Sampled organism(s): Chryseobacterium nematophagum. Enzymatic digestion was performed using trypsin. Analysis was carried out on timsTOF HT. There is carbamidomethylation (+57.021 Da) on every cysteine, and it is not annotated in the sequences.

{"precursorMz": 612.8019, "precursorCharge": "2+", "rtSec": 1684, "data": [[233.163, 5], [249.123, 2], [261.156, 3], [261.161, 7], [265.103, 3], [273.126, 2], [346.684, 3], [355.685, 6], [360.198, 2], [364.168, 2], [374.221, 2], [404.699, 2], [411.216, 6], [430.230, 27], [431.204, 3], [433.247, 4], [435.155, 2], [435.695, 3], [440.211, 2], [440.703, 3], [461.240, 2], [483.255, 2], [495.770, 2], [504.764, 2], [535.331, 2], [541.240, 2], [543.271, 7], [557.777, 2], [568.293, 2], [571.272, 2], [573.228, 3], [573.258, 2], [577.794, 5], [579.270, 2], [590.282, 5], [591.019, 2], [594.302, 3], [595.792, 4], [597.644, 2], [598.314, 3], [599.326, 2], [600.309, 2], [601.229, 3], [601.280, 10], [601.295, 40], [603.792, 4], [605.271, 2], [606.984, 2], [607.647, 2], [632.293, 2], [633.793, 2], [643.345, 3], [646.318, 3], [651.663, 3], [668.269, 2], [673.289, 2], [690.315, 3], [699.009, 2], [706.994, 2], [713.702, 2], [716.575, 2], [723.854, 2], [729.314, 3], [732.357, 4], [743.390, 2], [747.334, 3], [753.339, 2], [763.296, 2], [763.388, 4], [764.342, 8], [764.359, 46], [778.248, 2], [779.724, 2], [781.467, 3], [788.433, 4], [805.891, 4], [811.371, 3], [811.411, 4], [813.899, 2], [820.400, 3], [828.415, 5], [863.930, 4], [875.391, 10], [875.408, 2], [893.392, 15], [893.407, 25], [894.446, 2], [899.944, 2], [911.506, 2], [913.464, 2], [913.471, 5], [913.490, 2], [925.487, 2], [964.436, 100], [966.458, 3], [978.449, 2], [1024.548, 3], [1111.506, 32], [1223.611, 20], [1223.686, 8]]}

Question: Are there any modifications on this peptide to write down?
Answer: The answer is no.

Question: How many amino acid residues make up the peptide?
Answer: Length: 11 residues.

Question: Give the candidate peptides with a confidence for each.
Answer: IFAEYGNPGEK
Confidence: 99%

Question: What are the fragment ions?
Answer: 430.23 -> y4, 601.30 -> y6 +GN, 764.36 -> y7 +Y, 893.41 -> y8 +E, 964.44 -> y9 +A, 1111.51 -> y10 +F, 261.16 -> b2 +IF, 461.24 -> b4 +AE, 747.33 -> y7-NH3, 875.39 -> b8-NH3, 233.16 -> a2, 433.25 -> a4, 603.79 -> prec-H2O++

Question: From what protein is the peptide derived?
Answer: Thioredoxin family protein (D1632_11995, A0A3M7L6J4), residues 133 to 143; the same sequence is also encoded elsewhere (other genes: 1).